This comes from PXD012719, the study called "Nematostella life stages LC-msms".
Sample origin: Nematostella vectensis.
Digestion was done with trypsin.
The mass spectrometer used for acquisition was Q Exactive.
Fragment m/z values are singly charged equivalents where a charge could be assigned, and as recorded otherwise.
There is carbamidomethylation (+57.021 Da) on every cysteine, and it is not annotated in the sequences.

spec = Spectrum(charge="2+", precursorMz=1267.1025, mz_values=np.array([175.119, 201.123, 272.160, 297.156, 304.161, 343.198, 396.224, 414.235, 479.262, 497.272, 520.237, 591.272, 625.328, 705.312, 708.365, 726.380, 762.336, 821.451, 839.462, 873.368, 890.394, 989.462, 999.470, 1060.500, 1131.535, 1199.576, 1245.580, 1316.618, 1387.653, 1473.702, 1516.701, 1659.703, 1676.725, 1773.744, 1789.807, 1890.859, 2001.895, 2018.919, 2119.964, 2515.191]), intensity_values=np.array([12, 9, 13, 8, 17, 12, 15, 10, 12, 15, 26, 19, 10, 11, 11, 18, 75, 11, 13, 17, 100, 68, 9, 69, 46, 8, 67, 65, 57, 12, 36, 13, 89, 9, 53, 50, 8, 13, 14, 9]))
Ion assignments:
- 175.119: y1
- 304.161: y2
- 520.237: y4
- 591.272: y5
- 705.312: y6
- 762.336: y7
- 890.394: y8
- 989.462: y9
- 1060.500: y10
- 1131.535: y11
- 1245.580: y12
- 1316.618: y13
- 1387.653: y14
- 1516.701: y15
- 1676.725: y16
- 1789.807: y17
- 1890.859: y18
- 2018.919: y19
- 2119.964: y20
- 201.123: b2
- 272.160: b3
- 343.198: b4
- 414.235: b5
- 1473.702: b15
- 873.368: y8-NH3
- 1659.703: y16-NH3
- 2001.895: y19-NH3
- 396.224: b5-H2O
- 497.272: b6-H2O
- 625.328: b7-H2O
- 726.380: b8-H2O
- 839.462: b9-H2O
- 1199.576: b12-H2O
Peptide: TVAAATQTLCEAANAAVQGNASEER
Probability correct: 99%
Elemental formula: C101H169N33O41S | Explained intensity: 94% | Backbone bonds with an ion: 22 of 24 | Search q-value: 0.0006 | Source protein: Talin (NEMVEDRAFT_v1g159935, A7RL15) | Position in protein: 2418-2442 | Organism: Nematostella vectensis | Neutral mass: 2532.190 Da